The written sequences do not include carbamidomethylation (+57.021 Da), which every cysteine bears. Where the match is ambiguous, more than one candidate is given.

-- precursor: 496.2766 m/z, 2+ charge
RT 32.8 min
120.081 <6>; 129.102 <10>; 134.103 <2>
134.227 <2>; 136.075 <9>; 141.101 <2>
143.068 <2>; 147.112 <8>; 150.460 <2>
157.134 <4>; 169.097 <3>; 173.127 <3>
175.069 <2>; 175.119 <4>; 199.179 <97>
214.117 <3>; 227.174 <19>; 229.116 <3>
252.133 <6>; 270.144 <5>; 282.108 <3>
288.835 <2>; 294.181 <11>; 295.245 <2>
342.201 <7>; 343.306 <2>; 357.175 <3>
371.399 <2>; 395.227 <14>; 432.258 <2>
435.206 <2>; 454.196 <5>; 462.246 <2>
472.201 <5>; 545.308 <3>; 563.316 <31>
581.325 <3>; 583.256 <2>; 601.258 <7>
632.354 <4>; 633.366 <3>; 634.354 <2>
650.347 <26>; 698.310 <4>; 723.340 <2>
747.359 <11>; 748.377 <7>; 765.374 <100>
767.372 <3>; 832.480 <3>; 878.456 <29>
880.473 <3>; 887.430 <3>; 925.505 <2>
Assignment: LLDSPATFK
Estimated confidence: high
Modifications: none
Error: +0.1 ppm
Intensity explained: 78%
Protein match: Protein DDI1 homolog 1 (ddi-1, Q17569)
Species: Caenorhabditis elegans
Neutral mass: 990.539 Da
Order not shown by the fragments: P5-A6
Fragment matches: [(120.081, "imm F"), (129.102, "y1-H2O"), (141.101, "int(PA-CO)"), (147.112, "y1"), (169.097, "int(PA)"), (199.179, "a2"), (227.174, "b2"), (229.116, "int(LD)"), (252.133, "int(PAT-H2O)"), (270.144, "int(PAT)"), (294.181, "y2"), (342.201, "b3"), (357.175, "int(SPAT)"), (395.227, "y3"), (545.308, "y5-H2O"), (563.316, "y5"), (650.347, "y6"), (747.359, "y7-H2O"), (765.374, "y7"), (878.456, "y8")]

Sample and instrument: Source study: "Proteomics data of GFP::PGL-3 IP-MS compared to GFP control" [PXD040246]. The sample material stems from Caenorhabditis elegans. The sample: material: embryos; treatment: heat stress (26 °C); extract: GFP-Trap immunoprecipitation. The proteins underwent trypsin digestion. Run on Orbitrap Exploris 480, fragmented with HCD.